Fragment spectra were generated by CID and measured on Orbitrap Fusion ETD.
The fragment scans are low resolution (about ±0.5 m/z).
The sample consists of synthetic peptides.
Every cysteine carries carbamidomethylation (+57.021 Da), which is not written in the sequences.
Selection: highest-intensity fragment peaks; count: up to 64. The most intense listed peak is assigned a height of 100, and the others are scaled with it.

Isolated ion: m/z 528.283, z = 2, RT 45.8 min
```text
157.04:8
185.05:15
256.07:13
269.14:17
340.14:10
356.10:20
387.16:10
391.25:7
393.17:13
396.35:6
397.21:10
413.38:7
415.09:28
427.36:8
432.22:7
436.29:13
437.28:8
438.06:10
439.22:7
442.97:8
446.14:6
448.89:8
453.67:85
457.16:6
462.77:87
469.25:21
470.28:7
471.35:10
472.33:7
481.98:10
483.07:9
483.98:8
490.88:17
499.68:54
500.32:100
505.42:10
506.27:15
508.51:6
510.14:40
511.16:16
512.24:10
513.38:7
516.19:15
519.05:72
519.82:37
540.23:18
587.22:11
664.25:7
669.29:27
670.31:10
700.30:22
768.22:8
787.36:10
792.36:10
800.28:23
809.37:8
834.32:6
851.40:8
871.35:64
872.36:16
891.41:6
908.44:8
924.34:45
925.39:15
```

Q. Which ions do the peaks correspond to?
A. a2 (157.04) | b2 (185.05) | b3 (256.07) | y2 (269.14) | y3 (356.10) | b4 (387.16) | y8^2 (436.29) | b9^2 (462.77) | y4 (469.25) | y4 iso1 (470.28) | b5 (516.19) | parent-H2O^2 (519.05) | y5 (540.23) | b6 (587.22) | y6 (669.29) | y6 iso1 (670.31) | b7 (700.30) | b8 (787.36) | y7 (800.28) | y8 (871.35) | y8 iso1 (872.36) | b9 (924.34) | b9 iso1 (925.39)

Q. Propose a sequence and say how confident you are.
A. {"ALAMEALSHL": 0.99}

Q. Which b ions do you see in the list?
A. b2, b3, b4, b5, b6, b7, b8 and b9.

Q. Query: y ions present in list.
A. y2, y3, y4, y5, y6, y7 and y8.